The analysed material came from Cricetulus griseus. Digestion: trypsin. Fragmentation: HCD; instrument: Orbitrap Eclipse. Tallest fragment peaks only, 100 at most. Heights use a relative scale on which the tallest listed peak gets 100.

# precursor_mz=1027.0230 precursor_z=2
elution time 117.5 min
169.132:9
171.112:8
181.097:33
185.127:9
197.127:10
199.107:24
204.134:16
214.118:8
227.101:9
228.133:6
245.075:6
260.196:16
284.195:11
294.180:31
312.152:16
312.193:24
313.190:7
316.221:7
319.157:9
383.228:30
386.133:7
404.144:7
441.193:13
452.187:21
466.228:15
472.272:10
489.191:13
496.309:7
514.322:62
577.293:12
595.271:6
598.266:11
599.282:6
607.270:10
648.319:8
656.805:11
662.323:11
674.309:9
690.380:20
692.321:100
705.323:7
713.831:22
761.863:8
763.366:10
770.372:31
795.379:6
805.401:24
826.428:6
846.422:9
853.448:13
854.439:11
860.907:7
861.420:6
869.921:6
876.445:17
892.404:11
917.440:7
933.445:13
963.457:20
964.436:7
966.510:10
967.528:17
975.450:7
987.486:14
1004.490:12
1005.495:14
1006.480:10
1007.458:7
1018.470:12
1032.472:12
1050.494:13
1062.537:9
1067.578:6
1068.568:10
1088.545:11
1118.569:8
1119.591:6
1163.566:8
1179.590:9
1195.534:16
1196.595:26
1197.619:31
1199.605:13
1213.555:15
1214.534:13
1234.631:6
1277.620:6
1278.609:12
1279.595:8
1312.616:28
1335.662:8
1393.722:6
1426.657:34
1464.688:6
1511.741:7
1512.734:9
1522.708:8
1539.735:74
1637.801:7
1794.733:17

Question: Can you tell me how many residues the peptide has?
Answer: 19 residues long.

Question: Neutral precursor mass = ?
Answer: From (m/z − 1.00728) × 2 we get 2052.031 Da.

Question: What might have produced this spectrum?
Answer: ADHQPLTEASYVNLPTIAL
Reliability: very high
Runners-up: none found

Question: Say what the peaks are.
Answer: 316.221 = y3 | 514.322 = y5 | 452.187 = b4 | 662.323 = b6 | 763.366 = b7 | 892.404 = b8 | 963.457 = b9 | 1050.494 = b10 | 1213.555 = b11 | 607.270 = b11(2+) | 1312.616 = b12 | 656.805 = b12(2+) | 1426.657 = b13 | 713.831 = b13(2+) | 1539.735 = b14 | 770.372 = b14(2+) | 185.127 = y2-18 | 496.309 = y5-18 | 1032.472 = b10-18 | 1195.534 = b11-18 | 598.266 = b11-18(2+) | 705.323 = b13-17(2+) | 1522.708 = b14-17 | 761.863 = b14-17(2+) | 860.907 = b16-17(2+) | 917.440 = b17-17(2+) | 1511.741 = a14 | 294.180 = internal PLT-18 | 312.193 = internal PLT | 383.228 = internal PTIA | 1512.734 = a14 M+1

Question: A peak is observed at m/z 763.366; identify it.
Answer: The identity of the m/z 763.366 peak is b7: the first 7 residues (ADHQPLT), charge 1+.

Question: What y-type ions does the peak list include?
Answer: y3 and y5.